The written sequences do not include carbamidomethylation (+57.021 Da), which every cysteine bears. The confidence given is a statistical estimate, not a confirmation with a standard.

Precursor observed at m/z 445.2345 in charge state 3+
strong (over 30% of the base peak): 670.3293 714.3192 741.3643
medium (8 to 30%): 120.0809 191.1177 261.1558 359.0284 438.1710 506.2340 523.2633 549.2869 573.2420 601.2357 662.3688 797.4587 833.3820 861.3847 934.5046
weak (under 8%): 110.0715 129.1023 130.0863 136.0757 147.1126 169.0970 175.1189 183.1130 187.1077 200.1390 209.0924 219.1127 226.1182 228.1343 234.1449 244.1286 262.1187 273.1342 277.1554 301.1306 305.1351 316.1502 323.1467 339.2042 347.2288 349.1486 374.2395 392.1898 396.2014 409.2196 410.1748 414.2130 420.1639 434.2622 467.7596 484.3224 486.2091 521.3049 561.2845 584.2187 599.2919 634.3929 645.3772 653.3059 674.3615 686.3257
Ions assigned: 147.1126 (y1 +K) | 261.1558 (y2 +N) | 374.2395 (y3 +L) | 521.3049 (y4 +F) | 634.3929 (y5 +L) | 797.4587 (y6 +Y) | 934.5046 (y7 +H) | 467.7596 (y7++) | 129.1023 (y1-H2O) | 130.0863 (y1-NH3) | 187.1077 (a2) | 244.1286 (a3) | 110.0715 (H immonium) | 120.0809 (F immonium) | 136.0757 (Y immonium)
Putative IDs:
1. VDGQHYLFLNK - secure, 99%
PTMs: none
Molecular formula: C62H92N16O17
Calculated mass: 1332.6826 Da
Precursor mass error: -0.7 ppm
Explained intensity: 16%
Bond coverage: 7 of 10
From protein: TRASH domain-containing protein (PPAR00522_LOCUS21984, A0A6U0ZKF8)
Position in protein: 26-36
Order taken from the database: V1-Q4
Probably co-isolated: FAFNYAR (2+), giving 175.1189 (y1) | 219.1127 (b2) | 409.2196 (y3) | 523.2633 (y4) | 670.3293 (y5) | 714.3192 (b6) | 741.3643 (y6)

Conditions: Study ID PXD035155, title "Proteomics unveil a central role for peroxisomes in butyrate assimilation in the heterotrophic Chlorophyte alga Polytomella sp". The sample was taken from Polytomella sp. SAG 198.80. Digestion protease: trypsin. Which instrument? Q Exactive HF.